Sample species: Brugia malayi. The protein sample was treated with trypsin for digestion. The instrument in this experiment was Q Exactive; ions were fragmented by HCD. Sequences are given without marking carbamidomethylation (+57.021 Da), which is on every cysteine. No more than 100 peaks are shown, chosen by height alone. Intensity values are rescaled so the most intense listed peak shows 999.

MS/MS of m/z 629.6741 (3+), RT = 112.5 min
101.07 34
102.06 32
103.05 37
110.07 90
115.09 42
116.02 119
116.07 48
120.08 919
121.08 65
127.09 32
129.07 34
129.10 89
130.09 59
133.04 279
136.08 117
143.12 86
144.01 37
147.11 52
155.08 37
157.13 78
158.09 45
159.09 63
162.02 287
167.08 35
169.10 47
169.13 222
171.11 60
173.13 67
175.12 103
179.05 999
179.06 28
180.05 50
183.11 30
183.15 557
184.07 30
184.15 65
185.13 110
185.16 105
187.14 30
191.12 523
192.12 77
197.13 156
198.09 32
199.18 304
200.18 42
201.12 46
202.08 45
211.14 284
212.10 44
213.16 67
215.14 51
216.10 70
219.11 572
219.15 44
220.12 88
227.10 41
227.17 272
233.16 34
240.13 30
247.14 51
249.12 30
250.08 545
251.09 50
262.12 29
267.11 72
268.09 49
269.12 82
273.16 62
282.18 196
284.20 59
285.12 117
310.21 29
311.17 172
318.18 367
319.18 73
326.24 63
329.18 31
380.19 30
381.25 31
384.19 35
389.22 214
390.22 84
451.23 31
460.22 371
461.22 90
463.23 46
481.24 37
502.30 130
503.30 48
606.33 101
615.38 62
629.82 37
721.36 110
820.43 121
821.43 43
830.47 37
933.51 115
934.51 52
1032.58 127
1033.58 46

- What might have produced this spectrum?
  {"AFVAIITNPVNSTVPIAC": "99%"}

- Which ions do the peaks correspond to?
  y1 +C: 179.05
y2 +A: 250.08
y4 +PI: 460.22
b2 +AF: 219.11
b3 +V: 318.18
b4 +A: 389.22
b5 +I: 502.30
b6 +I: 615.38
b8 +TN: 830.47
a2: 191.12
internal VA-CO: 143.12
internal AI-CO: 157.13
internal PV-CO: 169.13
internal VA: 171.11
internal TV-CO: 173.13
internal TV-H2O: 183.11
internal PI-CO: 183.15
internal NS-H2O: 184.07
internal AI: 185.13
internal IT-CO: 187.14
internal PV: 197.13
internal TN-H2O: 198.09
internal II-CO: 199.18
internal TV: 201.12
internal NS: 202.08
internal PI: 211.14
internal NP: 212.10
internal IT: 215.14
internal TN: 216.10
internal FV-CO: 219.15
internal II: 227.17
internal FV: 247.14
internal PIA: 282.18
internal VAI: 284.20
internal VPI: 310.21
internal NPV: 311.17
internal ITN: 329.18
internal VPIA: 381.25
imm. F: 120.08
imm. C(cam): 133.04
imm. F isotope: 121.08
y1 isotope: 180.05
internal PI-CO isotope: 184.15
a2 isotope: 192.12
internal II-CO isotope: 200.18
b2 isotope: 220.12
y2 isotope: 251.09
b3 isotope: 319.18
b4 isotope: 390.22
y4 isotope: 461.22
b5 isotope: 503.30

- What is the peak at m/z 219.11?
  It is b2 at m/z 219.11: the first 2 residues (AF), charge 1+.

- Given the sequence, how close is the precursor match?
  Against the calculated m/z of 629.6730, the error is +1.7 ppm.

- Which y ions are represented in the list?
  y1, y2 and y4.